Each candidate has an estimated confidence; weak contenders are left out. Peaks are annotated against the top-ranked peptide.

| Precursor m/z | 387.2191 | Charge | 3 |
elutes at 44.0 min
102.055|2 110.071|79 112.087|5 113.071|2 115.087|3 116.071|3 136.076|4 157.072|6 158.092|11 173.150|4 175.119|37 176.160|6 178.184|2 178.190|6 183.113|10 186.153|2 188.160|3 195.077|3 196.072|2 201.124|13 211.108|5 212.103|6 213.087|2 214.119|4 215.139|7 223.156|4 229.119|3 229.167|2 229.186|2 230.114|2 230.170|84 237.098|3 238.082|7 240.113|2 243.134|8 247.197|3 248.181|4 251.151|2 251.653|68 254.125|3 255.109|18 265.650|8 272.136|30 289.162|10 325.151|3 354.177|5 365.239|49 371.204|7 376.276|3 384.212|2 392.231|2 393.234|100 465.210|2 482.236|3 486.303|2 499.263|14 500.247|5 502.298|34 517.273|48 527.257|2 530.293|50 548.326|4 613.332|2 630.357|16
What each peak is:
| m/z | ion |
|---|---|
| 102.055 | E immonium |
| 110.071 | H immonium |
| 112.087 | R-NH3 immonium |
| 136.076 | Y immonium |
| 158.092 | y1-NH3 |
| 175.119 | y1 |
| 201.124 | internal-EV-CO |
| 211.108 | internal-EV-H2O |
| 214.119 | internal-VN |
| 215.139 | internal-IE-CO |
| 223.156 | internal-HI-CO |
| 229.119 | internal-EV |
| 230.170 | tag ion |
| 243.134 | internal-IE |
| 251.151 | internal-HI |
| 265.650 | b2++ |
| 272.136 | y2-NH3 |
| 289.162 | y2 |
| 365.239 | a1 |
| 371.204 | y3-NH3 |
| 384.212 | y6++ |
| 393.234 | b1 |
| 499.263 | y4-H2O |
| 500.247 | y4-NH3 |
| 502.298 | a2 |
| 517.273 | y4 |
| 530.293 | b2 |
| 613.332 | y5-NH3 |
| 630.357 | y5 |
ID: [TMT6plex]-YHIEVNR (very high, 98%)
Theoretical neutral mass: 1158.6348 Da
Precursor mass error: +0.5 ppm
Share of listed intensity explained: 76%
Backbone bonds with an ion: 5 of 6
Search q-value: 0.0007
Source protein: 116 kDa U5 small nuclear ribonucleoprotein component (EFTUD2, Q15029)
Position in protein: 537-543
Organism: Homo sapiens
Measured neutral mass: 1158.635 Da

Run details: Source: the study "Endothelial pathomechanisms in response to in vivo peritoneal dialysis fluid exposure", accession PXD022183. Sample from Homo sapiens. The proteins had been digested by trypsin. These are HCD spectra acquired on Q Exactive.